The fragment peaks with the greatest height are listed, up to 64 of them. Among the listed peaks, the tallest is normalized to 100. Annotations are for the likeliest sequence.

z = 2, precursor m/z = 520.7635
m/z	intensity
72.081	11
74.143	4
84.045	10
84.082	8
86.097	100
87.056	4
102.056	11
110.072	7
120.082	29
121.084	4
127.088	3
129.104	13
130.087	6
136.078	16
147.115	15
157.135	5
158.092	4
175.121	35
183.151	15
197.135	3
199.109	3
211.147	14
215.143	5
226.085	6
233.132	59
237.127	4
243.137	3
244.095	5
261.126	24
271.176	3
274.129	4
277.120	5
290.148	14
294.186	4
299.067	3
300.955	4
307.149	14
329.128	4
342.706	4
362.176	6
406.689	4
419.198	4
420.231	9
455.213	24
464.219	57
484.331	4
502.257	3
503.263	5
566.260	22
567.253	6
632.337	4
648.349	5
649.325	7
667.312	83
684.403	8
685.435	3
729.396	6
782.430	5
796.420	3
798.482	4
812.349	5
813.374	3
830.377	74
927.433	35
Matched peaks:
y1 +R	175.121
y2 +D	290.148
y3 +E	419.198
y4 +F	566.260
y5 +T	667.312
y6 +Y	830.377
y7 +P	927.433
y7++	464.219
b2 +IP	211.147
y1-NH3	158.092
y6-H2O++	406.689
y7-H2O++	455.213
a2	183.151
internal PY-CO	233.132
internal PY	261.126
internal FE	277.120
internal PYT	362.176
imm. E-H2O	84.045
imm. L/I	86.097
imm. E	102.056
imm. F	120.082
imm. Y	136.078
imm. F isotope	121.084
Proposed sequence: IPYTFEDR (99%)
PTMs: none
Chemical formula: C48H69N11O15
Calculated mass: 1039.4975 Da
Error: +14.4 ppm
Matched intensity: 74%
Backbone bonds with an ion: 7 of 7
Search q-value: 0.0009
Source protein: Serine hydroxymethyltransferase, mitochondrial (SHMT2, P34897)
Residues: 307-314
Organism: Homo sapiens
Neutral mass: 1039.512 Da

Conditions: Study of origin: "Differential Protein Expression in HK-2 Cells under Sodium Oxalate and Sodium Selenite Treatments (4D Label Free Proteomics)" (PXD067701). In terms of species, the sample is from Homo sapiens. Conditions of this sample: strain: HK-2; material: cells. Proteolysis was carried out with trypsin. The spectra come from Q Exactive, and fragmentation was by HCD.